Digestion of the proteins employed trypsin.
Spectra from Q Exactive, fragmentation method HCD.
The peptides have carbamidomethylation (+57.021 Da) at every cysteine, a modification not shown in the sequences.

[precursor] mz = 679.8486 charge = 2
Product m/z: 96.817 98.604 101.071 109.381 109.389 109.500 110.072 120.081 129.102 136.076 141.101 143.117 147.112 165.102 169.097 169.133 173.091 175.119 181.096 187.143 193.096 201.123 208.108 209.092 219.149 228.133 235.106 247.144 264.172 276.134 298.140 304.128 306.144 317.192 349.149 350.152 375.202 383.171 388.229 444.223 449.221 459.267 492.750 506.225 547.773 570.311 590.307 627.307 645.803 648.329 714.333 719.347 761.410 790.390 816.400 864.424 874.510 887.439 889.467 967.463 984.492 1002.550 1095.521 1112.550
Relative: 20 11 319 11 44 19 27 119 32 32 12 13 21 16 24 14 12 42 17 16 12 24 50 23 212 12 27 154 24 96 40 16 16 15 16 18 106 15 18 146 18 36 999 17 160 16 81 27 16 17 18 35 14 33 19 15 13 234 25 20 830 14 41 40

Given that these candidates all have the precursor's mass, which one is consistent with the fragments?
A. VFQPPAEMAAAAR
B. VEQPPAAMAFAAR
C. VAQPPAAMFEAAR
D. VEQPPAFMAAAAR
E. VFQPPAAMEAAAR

Which one? A, VFQPPAEMAAAAR. Matched b and y ions: 14 for A, 2 for B, 2 for C, 5 for D and 12 for E.

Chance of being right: 99%
Peak identities:
y1+: 175.119
y3+: 317.192
y4+: 388.229
y5+: 459.267
y6+: 590.307
y7+: 719.347
y8+: 790.390
y9+: 887.439
y9++: 444.223
y10+: 984.492
y10++: 492.750
y11+: 1112.550
b2+: 247.144
b3+: 375.202
y10-NH3+: 967.463
y11-H2O++: 547.773
b11-H2O+: 1095.521
a2+: 219.149
int(PA-CO): 141.101
int(PA): 169.097
int(FQ): 276.134
int(PAE): 298.140
imm Q: 101.071
imm F: 120.081